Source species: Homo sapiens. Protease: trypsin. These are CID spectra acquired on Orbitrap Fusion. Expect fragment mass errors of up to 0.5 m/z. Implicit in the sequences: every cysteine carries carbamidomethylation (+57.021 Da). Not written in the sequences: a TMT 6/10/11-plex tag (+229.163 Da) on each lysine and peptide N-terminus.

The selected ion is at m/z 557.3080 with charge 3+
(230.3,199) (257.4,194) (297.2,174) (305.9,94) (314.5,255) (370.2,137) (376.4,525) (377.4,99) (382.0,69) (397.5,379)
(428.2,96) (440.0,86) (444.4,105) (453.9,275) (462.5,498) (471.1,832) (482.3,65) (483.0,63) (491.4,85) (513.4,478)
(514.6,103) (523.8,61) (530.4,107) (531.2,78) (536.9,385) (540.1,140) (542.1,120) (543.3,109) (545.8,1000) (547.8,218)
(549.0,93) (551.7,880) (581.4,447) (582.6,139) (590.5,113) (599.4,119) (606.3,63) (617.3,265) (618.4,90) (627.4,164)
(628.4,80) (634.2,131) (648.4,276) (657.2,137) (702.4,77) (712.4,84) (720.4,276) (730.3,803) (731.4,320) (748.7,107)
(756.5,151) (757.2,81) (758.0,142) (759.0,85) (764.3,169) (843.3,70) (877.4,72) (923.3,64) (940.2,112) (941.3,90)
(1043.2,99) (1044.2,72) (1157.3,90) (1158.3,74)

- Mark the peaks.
  376.4 [y1], 513.4 [y2], 257.4 [y2(2+)], 627.4 [y3], 756.5 [y4], 843.3 [y5], 471.1 [y6(2+)], 530.4 [b2], 617.3 [b3], 730.3 [b4], 599.4 [b3-H2O], 712.4 [b4-H2O], 702.4 [a4], 314.5 [y6(3+) or y3(2+)], 551.7 [p-H2O(3+)], 377.4 [y1 iso1], 618.4 [b3 iso1], 628.4 [y3 iso1], 731.4 [b4 iso1]

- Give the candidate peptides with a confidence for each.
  {"WNSLPSENHK": 0.99}

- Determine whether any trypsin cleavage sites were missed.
  The peptide contains none.

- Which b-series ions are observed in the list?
  b2, b3 and b4.

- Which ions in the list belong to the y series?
  y1, y2, y3, y4, y5 and y6.